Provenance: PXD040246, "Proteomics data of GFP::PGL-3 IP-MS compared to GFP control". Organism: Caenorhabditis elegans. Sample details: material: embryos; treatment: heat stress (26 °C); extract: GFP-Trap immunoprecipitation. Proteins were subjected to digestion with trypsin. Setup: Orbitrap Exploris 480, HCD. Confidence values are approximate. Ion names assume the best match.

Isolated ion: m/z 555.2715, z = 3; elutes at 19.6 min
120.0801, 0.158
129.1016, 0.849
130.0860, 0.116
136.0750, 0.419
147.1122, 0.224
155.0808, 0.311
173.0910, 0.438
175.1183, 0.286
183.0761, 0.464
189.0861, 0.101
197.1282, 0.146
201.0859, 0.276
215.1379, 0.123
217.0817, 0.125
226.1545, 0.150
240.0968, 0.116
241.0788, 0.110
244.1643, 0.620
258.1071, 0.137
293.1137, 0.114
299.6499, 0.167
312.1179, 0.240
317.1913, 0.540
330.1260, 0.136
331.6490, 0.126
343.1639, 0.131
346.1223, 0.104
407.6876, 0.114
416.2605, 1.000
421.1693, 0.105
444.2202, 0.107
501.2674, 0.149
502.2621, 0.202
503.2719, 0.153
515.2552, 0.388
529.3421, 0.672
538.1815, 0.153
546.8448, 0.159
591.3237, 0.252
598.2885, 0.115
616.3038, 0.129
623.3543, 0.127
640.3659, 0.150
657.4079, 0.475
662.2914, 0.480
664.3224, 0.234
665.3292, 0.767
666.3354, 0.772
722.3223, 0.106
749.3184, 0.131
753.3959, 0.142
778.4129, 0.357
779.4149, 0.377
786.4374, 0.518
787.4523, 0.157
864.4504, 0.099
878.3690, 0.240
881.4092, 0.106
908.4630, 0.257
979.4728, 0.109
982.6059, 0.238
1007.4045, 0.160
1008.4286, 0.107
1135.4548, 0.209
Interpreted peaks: y1 +R = 175.12, y3 +AA = 317.19, y4 +V = 416.26, y5 +L = 529.34, y6 +Q = 657.41, y7 +E = 786.44, b4 = 444.22, b5 +A = 515.26, b6 +M[+15.9949] = 662.29, b6++ = 331.65, b7 +S = 749.32, b8 +E = 878.37, b9 +E = 1007.40, b10 +Q = 1135.45, y6-NH3 = 640.37, b6-CH4SO = 598.29, int SEE = 346.12
Top candidate: GRETAM[+15.9949]SEEQLVAAR
Conf.: 0.99
Modifications: oxidation on M6 | Calculated monoisotopic mass: 1662.7995 Da | Measured neutral mass: 1662.793 Da | Order not fixed by the main ion series: G1-T4